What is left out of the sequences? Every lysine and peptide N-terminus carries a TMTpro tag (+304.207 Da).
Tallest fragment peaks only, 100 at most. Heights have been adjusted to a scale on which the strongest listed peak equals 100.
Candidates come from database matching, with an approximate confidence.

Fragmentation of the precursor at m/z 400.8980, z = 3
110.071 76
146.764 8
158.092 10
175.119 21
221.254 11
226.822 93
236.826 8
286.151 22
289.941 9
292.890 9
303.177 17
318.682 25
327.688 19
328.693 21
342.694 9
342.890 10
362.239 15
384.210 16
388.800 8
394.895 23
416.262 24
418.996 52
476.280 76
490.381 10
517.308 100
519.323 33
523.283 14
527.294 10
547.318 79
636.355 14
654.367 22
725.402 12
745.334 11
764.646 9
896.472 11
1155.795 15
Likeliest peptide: GNAHTLQR (confidence 99%)
Share of listed intensity explained: 67% | Backbone bonds with an ion: 7 of 7 | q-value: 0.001 | Source protein: Probable O-linked GlcNAc transferase (Bd3840, Q6MGT2) | Stretches of unproven order: none
Fragment matches: 175.119 y1 | 303.177 y2 | 416.262 y3 | 517.308 y4 | 654.367 y5 | 327.688 y5^2 | 725.402 y6 | 362.239 b1 | 476.280 b2 | 547.318 b3 | 342.694 b4^2 | 158.092 y1-17 | 286.151 y2-17 | 636.355 y5-18 | 318.682 y5-18^2 | 384.210 b5-18^2 | 519.323 a3 | 394.895 precursor-18^3 | 110.071 imm H

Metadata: Protease: trypsin. For these measurements the instrument was Orbitrap Fusion Lumos.